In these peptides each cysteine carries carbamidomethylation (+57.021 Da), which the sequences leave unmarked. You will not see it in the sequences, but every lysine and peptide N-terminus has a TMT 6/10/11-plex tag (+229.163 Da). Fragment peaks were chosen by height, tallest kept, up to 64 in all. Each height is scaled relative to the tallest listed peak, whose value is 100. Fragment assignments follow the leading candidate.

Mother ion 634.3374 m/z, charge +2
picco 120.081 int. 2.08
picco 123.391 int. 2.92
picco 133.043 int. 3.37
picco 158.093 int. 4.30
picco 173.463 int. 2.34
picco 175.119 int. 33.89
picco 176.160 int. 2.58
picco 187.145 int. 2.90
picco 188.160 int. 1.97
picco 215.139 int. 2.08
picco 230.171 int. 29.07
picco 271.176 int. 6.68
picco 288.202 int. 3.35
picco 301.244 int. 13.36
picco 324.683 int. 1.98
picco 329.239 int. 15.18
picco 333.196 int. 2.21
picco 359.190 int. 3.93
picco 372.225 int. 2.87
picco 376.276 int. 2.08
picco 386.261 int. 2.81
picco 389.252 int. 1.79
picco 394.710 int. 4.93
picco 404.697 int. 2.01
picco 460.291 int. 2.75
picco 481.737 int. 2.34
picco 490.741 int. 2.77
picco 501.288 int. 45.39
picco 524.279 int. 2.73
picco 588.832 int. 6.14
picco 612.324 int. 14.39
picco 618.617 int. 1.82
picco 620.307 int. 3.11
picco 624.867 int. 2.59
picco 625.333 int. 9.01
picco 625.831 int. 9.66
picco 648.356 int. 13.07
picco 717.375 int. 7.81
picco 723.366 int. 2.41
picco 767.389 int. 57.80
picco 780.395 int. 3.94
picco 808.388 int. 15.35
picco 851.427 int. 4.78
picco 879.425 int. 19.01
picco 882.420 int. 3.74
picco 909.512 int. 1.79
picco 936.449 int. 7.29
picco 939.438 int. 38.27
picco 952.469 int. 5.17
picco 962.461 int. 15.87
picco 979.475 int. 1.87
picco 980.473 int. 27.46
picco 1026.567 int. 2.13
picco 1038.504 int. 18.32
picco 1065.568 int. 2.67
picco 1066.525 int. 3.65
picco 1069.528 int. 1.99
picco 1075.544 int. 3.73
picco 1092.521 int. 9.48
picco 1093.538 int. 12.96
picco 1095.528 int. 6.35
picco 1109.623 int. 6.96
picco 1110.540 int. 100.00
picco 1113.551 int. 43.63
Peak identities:
175.119: y1
288.202: y2
389.252: y3
460.291: y4
767.389: y6
882.420: y7
939.438: y8
329.239: b1
386.261: b2
501.288: b3
648.356: b4
808.388: b5
879.425: b6
980.473: b7
158.093: y1-NH3
271.176: y2-NH3
372.225: y3-NH3
962.461: b7-H2O
1075.544: b8-H2O
301.244: a1
780.395: a5
851.427: a6
625.333: parent-H2O^2
625.831: parent-NH3^2
187.145: TI-CO internal
215.139: TI internal
120.081: immonium F
133.043: immonium C(cam)
230.171: tag ion
Peptide: VGDFCATIR, very strong, 99%
Modified residues: only the fixed ones | Chemical formula: C52[13C]4H91N14[15N]O16S | Precursor error: +0.7 ppm | Intensity explained: 57% | Backbone bonds with an ion: 8 of 8 | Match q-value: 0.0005 | Taxon: Chlamydomonas reinhardtii | Precursor neutral mass: 1266.660 Da | Order taken from the database: none

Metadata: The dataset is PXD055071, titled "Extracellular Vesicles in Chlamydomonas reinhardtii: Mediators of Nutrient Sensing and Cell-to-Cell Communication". The sample originates from Chlamydomonas reinhardtii. Sample details: material: extracellular vesicles from culture medium. enzyme=trypsin. How were the spectra acquired? On Orbitrap Fusion, using HCD.